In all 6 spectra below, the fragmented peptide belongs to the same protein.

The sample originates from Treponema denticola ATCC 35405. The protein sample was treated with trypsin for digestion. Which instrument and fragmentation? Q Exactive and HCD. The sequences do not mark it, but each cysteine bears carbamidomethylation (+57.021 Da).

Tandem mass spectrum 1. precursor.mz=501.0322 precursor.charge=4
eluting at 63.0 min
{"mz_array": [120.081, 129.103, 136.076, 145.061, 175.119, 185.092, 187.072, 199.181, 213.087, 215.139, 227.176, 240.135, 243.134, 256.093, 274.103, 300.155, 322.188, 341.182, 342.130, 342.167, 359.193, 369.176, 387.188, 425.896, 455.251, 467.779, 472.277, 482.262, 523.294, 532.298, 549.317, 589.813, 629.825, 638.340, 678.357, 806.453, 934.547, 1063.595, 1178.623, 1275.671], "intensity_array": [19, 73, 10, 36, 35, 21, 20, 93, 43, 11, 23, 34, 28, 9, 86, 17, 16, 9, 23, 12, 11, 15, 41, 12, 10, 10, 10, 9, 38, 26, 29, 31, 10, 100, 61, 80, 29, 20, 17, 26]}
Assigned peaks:
- 120.081: imm F
- 145.061: int(SG)
- 175.119: y(1)
- 185.092: int(PD-28)
- 187.072: int(GE)
- 199.181: a(2)
- 213.087: int(PD)
- 215.139: int(EL-28)
- 227.176: b(2)
- 243.134: int(EL)
- 256.093: int(SGE-18)
- 274.103: int(SGE)
- 300.155: int(GEL)
- 322.188: y(2)
- 342.130: int(PDE)
- 387.188: int(ISGE)
- 425.896: y(10)(3+)
- 467.779: y(7)(2+)
- 482.262: b(5)-18
- 523.294: y(8)-18(2+)
- 532.298: y(8)(2+)
- 549.317: y(4)
- 589.813: y(9)(2+)
- 629.825: y(10)-17(2+)
- 638.340: y(10)(2+)
- 678.357: y(5)
- 806.453: y(6)
- 934.547: y(7)
- 1063.595: y(8)
- 1178.623: y(9)
- 1275.671: y(10)
Match: LISGELIPDEKKENIFR
ID confidence: 99%
Not ruled out: -

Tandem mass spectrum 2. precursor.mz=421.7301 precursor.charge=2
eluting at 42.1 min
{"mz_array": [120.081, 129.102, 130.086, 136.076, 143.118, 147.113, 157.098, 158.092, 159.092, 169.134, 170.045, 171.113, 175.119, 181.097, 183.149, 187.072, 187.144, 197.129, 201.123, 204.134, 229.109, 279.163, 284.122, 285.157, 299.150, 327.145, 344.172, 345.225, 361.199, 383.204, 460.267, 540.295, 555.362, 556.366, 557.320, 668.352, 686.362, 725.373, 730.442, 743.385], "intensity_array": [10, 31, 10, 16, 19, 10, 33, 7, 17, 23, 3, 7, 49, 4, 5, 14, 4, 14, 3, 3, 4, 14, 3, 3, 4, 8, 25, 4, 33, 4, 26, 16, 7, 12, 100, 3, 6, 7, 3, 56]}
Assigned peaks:
- 129.102: a(2)
- 157.098: b(2)
- 158.092: y(1)-17
- 159.092: imm W
- 169.134: int(PV-28)
- 175.119: y(1)
- 187.072: int(GE)
- 197.129: int(PV)
- 279.163: y(4)(2+)
- 284.122: int(GEP)
- 344.172: y(2)-17
- 361.199: y(2)
- 460.267: y(3)
- 540.295: y(4)-17
- 557.320: y(4)
- 686.362: y(5)
- 725.373: y(6)-18
- 743.385: y(6)
Match: VGEPVWR
ID confidence: 99%
Not ruled out: -

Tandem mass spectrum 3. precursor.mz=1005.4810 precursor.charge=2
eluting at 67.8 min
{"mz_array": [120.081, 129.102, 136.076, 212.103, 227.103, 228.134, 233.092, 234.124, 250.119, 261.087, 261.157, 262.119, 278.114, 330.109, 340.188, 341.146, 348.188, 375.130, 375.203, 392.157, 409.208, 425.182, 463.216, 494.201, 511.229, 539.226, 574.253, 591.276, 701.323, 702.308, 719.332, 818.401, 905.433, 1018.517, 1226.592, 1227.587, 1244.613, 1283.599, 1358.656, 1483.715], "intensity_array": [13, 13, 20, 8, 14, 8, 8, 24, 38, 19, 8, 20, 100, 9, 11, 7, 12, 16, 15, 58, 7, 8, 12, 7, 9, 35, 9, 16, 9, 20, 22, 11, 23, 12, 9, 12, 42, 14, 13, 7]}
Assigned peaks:
- 120.081: imm F
- 129.102: y(1)-18
- 136.076: imm Y
- 212.103: int(NP)
- 227.103: int(PE)
- 228.134: int(IN)
- 234.124: int(NF-28)
- 250.119: a(2)
- 261.087: b(2)-17
- 261.157: y(2)
- 262.119: int(NF)
- 278.114: b(2)
- 340.188: int(PEL)
- 341.146: int(NPE)
- 348.188: y(3)
- 375.130: b(3)-17
- 375.203: int(NFI)
- 392.157: b(3)
- 425.182: int(YNF)
- 463.216: y(4)
- 511.229: a(4)
- 539.226: b(4)
- 574.253: y(5)-17
- 591.276: y(5)
- 701.323: y(6)-18
- 702.308: y(6)-17
- 719.332: y(6)
- 818.401: y(7)
- 905.433: y(8)
- 1018.517: y(9)
- 1226.592: y(11)-18
- 1227.587: y(11)-17
- 1244.613: y(11)
- 1358.656: y(12)
Match: NYNFINPELSVQQDSNK
ID confidence: 99%
Not ruled out: -

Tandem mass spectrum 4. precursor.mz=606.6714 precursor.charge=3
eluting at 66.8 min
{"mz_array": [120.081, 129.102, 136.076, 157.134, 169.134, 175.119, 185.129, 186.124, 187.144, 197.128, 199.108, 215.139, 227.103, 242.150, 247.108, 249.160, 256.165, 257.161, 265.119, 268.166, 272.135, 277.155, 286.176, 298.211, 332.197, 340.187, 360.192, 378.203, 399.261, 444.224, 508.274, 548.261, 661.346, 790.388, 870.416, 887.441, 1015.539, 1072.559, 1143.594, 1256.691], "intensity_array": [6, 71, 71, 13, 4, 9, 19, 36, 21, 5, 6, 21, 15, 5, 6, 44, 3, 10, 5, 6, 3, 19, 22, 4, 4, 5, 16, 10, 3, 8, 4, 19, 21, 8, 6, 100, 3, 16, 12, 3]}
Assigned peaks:
- 136.076: imm Y
- 157.134: int(LA-28)
- 175.119: y(1)
- 185.129: int(LA)
- 186.124: int(GK)
- 187.144: int(TL-28)
- 197.128: int(TL-18)
- 199.108: int(PE-28)
- 215.139: int(TL)
- 227.103: int(PE)
- 242.150: int(LAG)
- 247.108: int(YT-18)
- 249.160: a(2)
- 256.165: int(ALA)
- 257.161: int(AGK)
- 265.119: int(YT)
- 268.166: int(TLA-18)
- 272.135: y(2)-17
- 277.155: b(2)
- 286.176: int(TLA)
- 298.211: int(LAL)
- 340.187: int(PEI)
- 360.192: b(3)-18
- 378.203: b(3)
- 399.261: int(TLAL)
- 444.224: y(8)(2+)
- 508.274: y(9)(2+)
- 548.261: y(5)
- 661.346: y(6)
- 790.388: y(7)
- 870.416: y(8)-17
- 887.441: y(8)
- 1015.539: y(9)
- 1072.559: y(10)
- 1143.594: y(11)
Match: LYTLALAGKPEIGAMNR
ID confidence: 99%
Not ruled out: -

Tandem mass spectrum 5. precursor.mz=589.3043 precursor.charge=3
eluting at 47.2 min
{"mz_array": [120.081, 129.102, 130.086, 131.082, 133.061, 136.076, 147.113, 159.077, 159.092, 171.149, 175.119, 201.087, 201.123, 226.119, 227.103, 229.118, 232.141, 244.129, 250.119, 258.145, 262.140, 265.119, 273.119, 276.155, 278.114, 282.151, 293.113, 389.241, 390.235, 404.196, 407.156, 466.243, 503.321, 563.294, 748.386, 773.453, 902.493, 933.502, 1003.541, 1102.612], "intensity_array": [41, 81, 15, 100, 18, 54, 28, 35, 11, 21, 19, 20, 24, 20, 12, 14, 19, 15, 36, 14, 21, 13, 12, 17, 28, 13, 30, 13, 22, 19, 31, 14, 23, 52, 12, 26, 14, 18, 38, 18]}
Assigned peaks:
- 129.102: y(1)-18
- 130.086: y(1)-17
- 131.082: a(2)
- 136.076: imm Y
- 147.113: y(1)
- 159.077: b(2)
- 201.123: int(VT)
- 229.118: int(EV)
- 244.129: y(2)-18
- 250.119: int(NY-28)
- 262.140: y(2)
- 265.119: int(YE-28)
- 273.119: b(3)
- 278.114: int(NY)
- 293.113: int(YE)
- 390.235: y(3)
- 407.156: int(NYE)
- 503.321: y(4)
- 773.453: y(7)
- 902.493: y(8)
- 1003.541: y(9)
- 1102.612: y(10)
Match: SANYEVVTEGNVIKDK
ID confidence: 99%
Not ruled out: -

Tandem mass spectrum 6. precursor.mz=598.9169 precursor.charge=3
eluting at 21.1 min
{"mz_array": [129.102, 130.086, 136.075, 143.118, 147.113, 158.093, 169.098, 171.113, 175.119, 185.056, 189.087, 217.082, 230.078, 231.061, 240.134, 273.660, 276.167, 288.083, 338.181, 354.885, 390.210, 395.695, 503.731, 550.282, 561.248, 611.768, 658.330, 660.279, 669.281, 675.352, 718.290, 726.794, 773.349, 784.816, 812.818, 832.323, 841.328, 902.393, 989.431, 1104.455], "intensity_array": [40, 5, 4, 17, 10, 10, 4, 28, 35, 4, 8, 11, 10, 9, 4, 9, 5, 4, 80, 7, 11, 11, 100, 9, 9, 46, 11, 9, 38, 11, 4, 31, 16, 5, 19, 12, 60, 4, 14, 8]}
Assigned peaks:
- 143.118: a(2)
- 158.093: y(1)-17
- 171.113: b(2)
- 175.119: y(1)
- 189.087: int(DT-28)
- 217.082: int(DT)
- 230.078: int(GGD)
- 231.061: int(DD)
- 273.660: y(4)(2+)
- 276.167: y(2)
- 288.083: int(GDD)
- 338.181: y(5)(2+)
- 390.210: y(3)
- 395.695: y(6)(2+)
- 503.731: y(8)(2+)
- 561.248: y(9)(2+)
- 611.768: y(10)(2+)
- 658.330: y(5)-17
- 660.279: y(11)-18(2+)
- 669.281: y(11)(2+)
- 675.352: y(5)
- 718.290: y(12)-17(2+)
- 726.794: y(12)(2+)
- 773.349: y(6)-17
- 812.818: y(14)(2+)
- 832.323: y(15)-18(2+)
- 841.328: y(15)(2+)
- 902.393: y(7)-17
- 989.431: y(8)-17
- 1104.455: y(9)-17
Match: LGGDDDTDSEDERNTR
ID confidence: 99%
Not ruled out: -

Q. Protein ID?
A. Alpha-2-macroglobulin family protein (TDE_2137, Q73KT0).